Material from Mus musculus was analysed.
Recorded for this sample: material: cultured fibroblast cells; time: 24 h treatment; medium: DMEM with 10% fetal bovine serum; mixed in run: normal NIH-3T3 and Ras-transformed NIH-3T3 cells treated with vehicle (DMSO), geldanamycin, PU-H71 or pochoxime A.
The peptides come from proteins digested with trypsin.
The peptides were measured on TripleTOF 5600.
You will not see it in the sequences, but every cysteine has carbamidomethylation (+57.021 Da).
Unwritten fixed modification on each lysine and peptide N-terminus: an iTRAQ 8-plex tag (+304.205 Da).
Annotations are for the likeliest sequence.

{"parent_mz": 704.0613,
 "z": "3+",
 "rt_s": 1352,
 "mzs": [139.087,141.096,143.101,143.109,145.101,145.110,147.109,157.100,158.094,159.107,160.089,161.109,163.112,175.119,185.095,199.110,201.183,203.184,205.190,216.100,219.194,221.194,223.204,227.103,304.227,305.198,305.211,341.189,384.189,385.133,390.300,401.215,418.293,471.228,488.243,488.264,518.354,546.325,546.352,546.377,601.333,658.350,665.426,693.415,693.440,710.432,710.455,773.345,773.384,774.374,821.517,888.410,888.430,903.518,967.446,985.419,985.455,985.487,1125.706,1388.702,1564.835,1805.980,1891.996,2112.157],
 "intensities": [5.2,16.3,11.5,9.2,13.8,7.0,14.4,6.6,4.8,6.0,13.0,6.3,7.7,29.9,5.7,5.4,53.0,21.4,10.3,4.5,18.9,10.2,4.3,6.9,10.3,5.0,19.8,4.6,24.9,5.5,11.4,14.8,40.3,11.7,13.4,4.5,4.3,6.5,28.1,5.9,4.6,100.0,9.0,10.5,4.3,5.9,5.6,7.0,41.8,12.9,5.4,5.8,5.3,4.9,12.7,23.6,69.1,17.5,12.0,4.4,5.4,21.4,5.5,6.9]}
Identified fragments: 175.12 is y1+ +R; 401.22 is y3+ +PE; 488.24 is y4+ +S; 601.33 is y5+ +I; 658.35 is y6+ +G; 773.38 is y7+ +D; 888.41 is y8+ +D; 985.46 is y9+ +P; 1564.84 is y11+ +FK; 418.29 is b1+ +I; 546.35 is b2+ +Q; 693.42 is b3+ +F; 1125.71 is b4+ +K; 158.09 is y1-NH3+; 384.19 is y3-NH3+; 471.23 is y4-NH3+; 967.45 is y9-H2O+; 390.30 is a1+; 518.35 is a2+; 665.43 is a3+; 227.10 is internal-PE; 385.13 is internal-PDDG; 305.21 is whole tag
Proposed peptide: IQFKPDDGISPER - 99%
PTMs: only the fixed ones; Formula: C80[13C]14H152N24[15N]2O28; Monoisotopic mass: 2109.1680 Da; Cleavages seen: 11 of 12; Measured neutral mass: 2109.162 Da; Order taken from the database: P11-E12